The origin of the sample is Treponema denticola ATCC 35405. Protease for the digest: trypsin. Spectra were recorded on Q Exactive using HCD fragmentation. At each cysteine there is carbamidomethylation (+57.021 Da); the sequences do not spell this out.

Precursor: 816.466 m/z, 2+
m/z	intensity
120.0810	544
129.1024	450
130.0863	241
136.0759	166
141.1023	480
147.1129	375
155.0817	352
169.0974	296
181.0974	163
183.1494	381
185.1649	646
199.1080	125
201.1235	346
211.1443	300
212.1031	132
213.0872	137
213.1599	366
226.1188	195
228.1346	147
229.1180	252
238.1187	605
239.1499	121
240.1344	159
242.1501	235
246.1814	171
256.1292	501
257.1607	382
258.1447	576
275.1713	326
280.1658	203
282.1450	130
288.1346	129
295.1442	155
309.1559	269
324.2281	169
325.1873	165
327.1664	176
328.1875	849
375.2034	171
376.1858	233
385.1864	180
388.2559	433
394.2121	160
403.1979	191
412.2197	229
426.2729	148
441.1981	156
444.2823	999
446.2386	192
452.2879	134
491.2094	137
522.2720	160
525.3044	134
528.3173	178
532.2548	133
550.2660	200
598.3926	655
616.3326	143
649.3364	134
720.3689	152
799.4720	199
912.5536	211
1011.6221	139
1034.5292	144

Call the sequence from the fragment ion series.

Precursor (2+) at m/z 816.466: neutral mass 1630.917 Da.

y series read C-terminus first; origin at water plus a proton (19.018):
y1 147.1129: +128.0951 = K
y2 275.1713: +128.0584 = Q
y3 388.2559: +113.0846 = L/I
y5 598.3926: +210.1367 = perhaps L/I + P (order unknown)
y7 799.4720: +201.0794 = perhaps N + S (order unknown)
y8 912.5536: +113.0816 = L/I
y9 1011.6221: +99.0685 = V
Mass difference, last y ion to MH+: 620.30 = a gap of unknown composition

The b ladder begins at 1.007 (a proton) and is read from the N-terminus:
b2 169.0974: +168.0901 = perhaps A + P (order unknown)
b3 226.1188: +57.0214 = G
b4 327.1664: +101.0476 = T
b? 720.3689: +393.2025 = a gap of unknown composition
b? 1034.5292: +314.1603 = perhaps K + W (order unknown)

Joining the ladders at b 327.1664 and y 1011.6221: 294.14 = perhaps F + F

Together the steps give (168.0901 Da)GT(294.14 Da)VL(201.0794 Da)(210.1367 Da)LQK, with each open stretch written as its mass. Mass does not tell L from I, so L stands for either.

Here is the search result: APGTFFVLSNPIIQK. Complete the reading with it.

168.0901: AP, 168.090 by calculation
294.14: FF, 294.137 by calculation
201.0794: SN, 201.075 by calculation
210.1367: PI, 210.137 by calculation
Whole peptide: calculated 1630.908 Da, measured 1630.917.

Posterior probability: 0.99
Ions assigned: imm. F (120.0810) | y1-18 (129.1024) | y1-17 (130.0863) | a2 (141.1023) | y1 (147.1129) | b2 (169.0974) | b3 (226.1188) | internal-PGT-18 (238.1187) | internal-PGT (256.1292) | y2-18 (257.1607) | y2-17 (258.1447) | y2 (275.1713) | b4-18 (309.1559) | internal-PII (324.2281) | internal-NPI (325.1873) | b4 (327.1664) | y3 (388.2559) | internal-FFV (394.2121) | internal-PGTF (403.1979) | internal-LSNP (412.2197) | internal-PIIQ (452.2879) | internal-PGTFF (550.2660) | y5 (598.3926) | internal-PGTFFV (649.3364) | b7 (720.3689) | y7 (799.4720) | y8 (912.5536) | y9 (1011.6221) | b10 (1034.5292)